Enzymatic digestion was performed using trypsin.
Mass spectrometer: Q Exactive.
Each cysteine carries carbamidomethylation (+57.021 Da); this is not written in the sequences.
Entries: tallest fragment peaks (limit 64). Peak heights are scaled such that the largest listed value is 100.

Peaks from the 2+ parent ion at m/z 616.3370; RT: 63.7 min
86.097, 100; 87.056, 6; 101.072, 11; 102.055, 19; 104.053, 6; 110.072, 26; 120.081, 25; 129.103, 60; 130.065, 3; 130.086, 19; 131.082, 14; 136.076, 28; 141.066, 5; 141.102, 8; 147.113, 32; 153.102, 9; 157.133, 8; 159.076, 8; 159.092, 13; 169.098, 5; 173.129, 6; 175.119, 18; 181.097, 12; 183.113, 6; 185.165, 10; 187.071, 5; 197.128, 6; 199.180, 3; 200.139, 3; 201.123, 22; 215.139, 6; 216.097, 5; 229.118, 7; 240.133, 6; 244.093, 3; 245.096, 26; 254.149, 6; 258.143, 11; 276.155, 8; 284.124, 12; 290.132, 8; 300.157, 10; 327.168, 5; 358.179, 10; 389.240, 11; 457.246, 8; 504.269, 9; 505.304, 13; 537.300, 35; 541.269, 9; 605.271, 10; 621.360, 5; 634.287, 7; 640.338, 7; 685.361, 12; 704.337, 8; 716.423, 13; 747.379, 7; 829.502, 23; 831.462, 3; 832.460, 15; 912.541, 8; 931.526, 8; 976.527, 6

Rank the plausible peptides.
SAPM(+15.99)LVLDIEK [99%]

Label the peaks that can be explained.
147.113  y1
276.155  y2
389.240  y3
504.269  y4
716.423  y6
829.502  y7
976.527  y8
537.300  y9²⁺
159.076  b2
129.103  y1-H2O
130.086  y1-NH3
258.143  y2-H2O
912.541  y8-CH4SO
505.304  y9-CH4SO²⁺
141.066  b2-H2O
131.082  a2
358.179  internal PM(+15.99)L
457.246  internal PM(+15.99)LV
685.361  internal PM(+15.99)LVLD
86.097  imm. L/I
102.055  imm. E
104.053  imm. M

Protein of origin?
non-specific serine/threonine protein kinase (DPMN_085435, A0A9D3YCQ6), residues 1119 to 1129 (other genes whose proteins hold it: 1).

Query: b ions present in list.
b2.

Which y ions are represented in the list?
y1, y2, y3, y4, y6, y7, y8 and y9.

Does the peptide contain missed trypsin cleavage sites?
Missed cleavages: none.